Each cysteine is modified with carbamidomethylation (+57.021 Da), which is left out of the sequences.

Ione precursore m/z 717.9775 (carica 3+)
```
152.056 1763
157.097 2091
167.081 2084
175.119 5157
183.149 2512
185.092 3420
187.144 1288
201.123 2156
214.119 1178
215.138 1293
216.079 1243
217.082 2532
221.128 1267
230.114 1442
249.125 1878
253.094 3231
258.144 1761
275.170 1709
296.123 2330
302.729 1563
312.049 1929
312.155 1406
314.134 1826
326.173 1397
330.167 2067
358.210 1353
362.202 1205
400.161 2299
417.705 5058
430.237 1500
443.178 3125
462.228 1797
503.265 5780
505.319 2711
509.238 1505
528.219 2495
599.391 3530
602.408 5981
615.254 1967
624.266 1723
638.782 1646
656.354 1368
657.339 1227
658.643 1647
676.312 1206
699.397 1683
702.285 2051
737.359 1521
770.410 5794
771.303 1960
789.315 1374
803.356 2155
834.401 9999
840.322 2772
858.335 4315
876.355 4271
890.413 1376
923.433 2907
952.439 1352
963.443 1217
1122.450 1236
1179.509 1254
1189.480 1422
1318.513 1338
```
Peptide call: HDFQSSSSPSEEPLDM[Oxidation]SQK
Confidence in the match: 0.99
PTMs: oxidation on M16
Monoisotopic mass: 2150.9062 Da
Precursor mass error: +2.1 ppm
Organism: Caenorhabditis elegans
Observed mass: 2150.911 Da
Peak identities: b2 at 253.094, y2-17 at 258.144, y2 at 275.170, int. PSE-18 at 296.123, int. PSE at 314.134, int. PLD at 326.173, y3 at 362.202, b3 at 400.161, y7^2 at 417.705, int. PSEE at 443.178, y4 at 509.238, b4 at 528.219, b5 at 615.254, y5 at 624.266, y11^2 at 638.782, b6 at 702.285, y6 at 737.359, b7-18 at 771.303, b7 at 789.315, y7 at 834.401, b8-18 at 858.335, b8 at 876.355, y8 at 963.443, y10 at 1179.509, b11 at 1189.480, b12 at 1318.513

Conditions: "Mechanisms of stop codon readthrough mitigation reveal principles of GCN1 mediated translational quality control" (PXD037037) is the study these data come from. Species listed for the study: Caenorhabditis elegans and Homo sapiens. Cleaved with trypsin. The mass spectrometer used was Q Exactive HF, with HCD as the fragmentation method.